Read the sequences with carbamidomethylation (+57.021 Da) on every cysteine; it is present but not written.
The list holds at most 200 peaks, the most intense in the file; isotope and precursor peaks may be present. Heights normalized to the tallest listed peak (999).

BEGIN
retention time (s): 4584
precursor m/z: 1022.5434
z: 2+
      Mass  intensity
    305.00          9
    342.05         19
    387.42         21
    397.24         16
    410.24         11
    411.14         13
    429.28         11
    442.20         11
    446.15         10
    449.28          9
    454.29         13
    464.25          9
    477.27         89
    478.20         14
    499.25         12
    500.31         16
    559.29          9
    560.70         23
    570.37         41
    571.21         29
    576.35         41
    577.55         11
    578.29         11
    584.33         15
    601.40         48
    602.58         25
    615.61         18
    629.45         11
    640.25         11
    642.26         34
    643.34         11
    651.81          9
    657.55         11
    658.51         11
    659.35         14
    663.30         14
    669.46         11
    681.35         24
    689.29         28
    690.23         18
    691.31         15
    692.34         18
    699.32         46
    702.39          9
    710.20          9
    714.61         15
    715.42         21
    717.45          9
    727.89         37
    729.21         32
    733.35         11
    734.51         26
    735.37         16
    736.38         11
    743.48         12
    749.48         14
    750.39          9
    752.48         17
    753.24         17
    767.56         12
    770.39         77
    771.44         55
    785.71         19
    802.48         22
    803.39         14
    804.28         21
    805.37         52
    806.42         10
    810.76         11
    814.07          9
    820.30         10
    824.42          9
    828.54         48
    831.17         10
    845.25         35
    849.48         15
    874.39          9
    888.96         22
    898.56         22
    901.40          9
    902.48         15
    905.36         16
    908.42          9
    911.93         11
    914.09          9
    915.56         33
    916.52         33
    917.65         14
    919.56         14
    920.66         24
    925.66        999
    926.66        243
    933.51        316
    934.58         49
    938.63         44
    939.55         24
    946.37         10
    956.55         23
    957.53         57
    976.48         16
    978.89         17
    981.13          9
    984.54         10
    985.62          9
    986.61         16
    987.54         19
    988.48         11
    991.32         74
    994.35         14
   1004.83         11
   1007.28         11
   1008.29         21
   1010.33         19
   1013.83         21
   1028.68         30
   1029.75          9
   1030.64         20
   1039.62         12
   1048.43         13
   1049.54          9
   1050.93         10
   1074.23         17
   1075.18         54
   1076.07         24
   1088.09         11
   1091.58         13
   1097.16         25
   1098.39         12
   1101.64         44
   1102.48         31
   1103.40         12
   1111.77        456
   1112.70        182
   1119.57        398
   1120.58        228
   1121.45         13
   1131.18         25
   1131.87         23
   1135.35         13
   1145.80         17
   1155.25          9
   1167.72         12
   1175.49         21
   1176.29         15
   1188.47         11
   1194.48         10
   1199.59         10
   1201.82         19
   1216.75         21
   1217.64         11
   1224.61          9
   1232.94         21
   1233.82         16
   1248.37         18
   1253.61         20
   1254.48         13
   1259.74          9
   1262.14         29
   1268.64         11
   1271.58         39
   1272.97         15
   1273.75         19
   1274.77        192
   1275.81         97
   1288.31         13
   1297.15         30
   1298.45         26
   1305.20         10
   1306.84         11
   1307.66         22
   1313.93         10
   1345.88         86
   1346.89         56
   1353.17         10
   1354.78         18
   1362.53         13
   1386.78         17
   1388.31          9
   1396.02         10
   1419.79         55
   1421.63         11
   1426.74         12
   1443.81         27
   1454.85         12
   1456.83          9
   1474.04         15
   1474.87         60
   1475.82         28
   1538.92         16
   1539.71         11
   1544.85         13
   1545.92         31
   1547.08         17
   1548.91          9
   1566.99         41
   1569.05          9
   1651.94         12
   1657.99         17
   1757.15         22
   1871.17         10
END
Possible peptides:
  AAQDLAEAYWPGGLTLVLR (90%)
Elemental formula: C94H146N24O27; Calculated monoisotopic mass: 2043.0789 Da; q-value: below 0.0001; Protein: L-threonylcarbamoyladenylate synthase (H641_01993, U1F223); Location: 92-110; Species: Cutibacterium granulosum; Neutral mass: 2043.072 Da; Residues the ladder does not order: A1-L5, G12-L14, T15-L16, V17-R19
Ions assigned: 925.66 [y9+] | 1111.77 [y10+] | 1119.57 [b10+] | 933.51 [b9+] | 926.66 [y9+ 13C] | 1120.58 [b10+ 13C] | 1274.77 [y11+] | 1112.70 [y10+ 13C] | 1275.81 [y11+ 13C] | 1345.88 [y12+] | 770.39 [b8+] | 1474.87 [y13+] | 1346.89 [y12+ 13C] | 934.58 [b9+ 13C] | 601.40 [y5+] | 828.54 [y8+] | 699.32 [b7+] | 1101.64 [b10-H2O+] | 570.37 [b6+] | 915.56 [b9-H2O+] | 1545.92 [y14+] | 1475.82 [y13+ 13C] | 1443.81 [b14+] | 602.58 [y5+ 13C] | 681.35 [b7-H2O+] | 387.42 [y3+] | 1216.75 [b11+] | 1547.08 [y14+ 13C] | 1217.64 [b11+ 13C]

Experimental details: Sample organism: Cutibacterium granulosum DSM 20700. Digestion: trypsin. Spectra were recorded on Orbitrap Fusion Lumos using CID fragmentation. The fragment scans are low resolution (about ±0.5 m/z).